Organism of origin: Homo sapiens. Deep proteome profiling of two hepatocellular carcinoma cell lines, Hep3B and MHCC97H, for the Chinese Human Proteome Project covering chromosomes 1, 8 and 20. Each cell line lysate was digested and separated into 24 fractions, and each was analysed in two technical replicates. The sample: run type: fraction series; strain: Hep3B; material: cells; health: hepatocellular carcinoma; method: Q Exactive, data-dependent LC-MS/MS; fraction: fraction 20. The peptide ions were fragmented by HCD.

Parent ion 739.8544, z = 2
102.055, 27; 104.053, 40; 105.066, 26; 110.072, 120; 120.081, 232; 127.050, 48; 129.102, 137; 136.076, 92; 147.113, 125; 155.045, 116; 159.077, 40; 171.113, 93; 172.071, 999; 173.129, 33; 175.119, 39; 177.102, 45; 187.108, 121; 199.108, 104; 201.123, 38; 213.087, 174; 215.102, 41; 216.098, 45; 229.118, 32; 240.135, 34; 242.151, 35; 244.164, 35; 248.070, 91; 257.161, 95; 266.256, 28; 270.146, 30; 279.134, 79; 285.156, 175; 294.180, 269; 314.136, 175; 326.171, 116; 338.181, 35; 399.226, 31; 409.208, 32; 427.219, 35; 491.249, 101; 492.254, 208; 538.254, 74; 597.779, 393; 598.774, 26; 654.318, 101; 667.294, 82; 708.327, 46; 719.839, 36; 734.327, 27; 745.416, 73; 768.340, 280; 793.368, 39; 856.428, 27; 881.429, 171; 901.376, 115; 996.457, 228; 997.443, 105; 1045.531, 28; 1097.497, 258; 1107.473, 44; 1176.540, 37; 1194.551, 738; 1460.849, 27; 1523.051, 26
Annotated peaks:
147.113  y1 +K
294.180  y2 +F
409.208  y3 +D
538.254  y4 +E
667.294  y5 +E
768.340  y6 +T
881.429  y7 +I
996.457  y8 +D
1097.497  y9 +T
1194.551  y10 +P
597.779  y10 2+
654.318  y11 2+ +L
172.071  b2 +GN
285.156  b3 +L
129.102  y1-H2O
1176.540  y10-H2O
155.045  b2-NH3
257.161  a3
171.113  int(PT-CO)
199.108  int(PT)
201.123  int(DI-CO)
229.118  int(DI)
314.136  int(PTD)
427.219  int(LPTD)
102.055  immonium E
120.081  immonium F
Assignment: GNLPTDITEEDFK (prob. 0.99)
PTMs: none | Chemical formula: C64H99N15O25 | Calculated mass: 1477.6937 Da | Explained intensity: 69% | Source protein: Paraspeckle component 1 (PSPC1, Q8WXF1) | Location: 87-99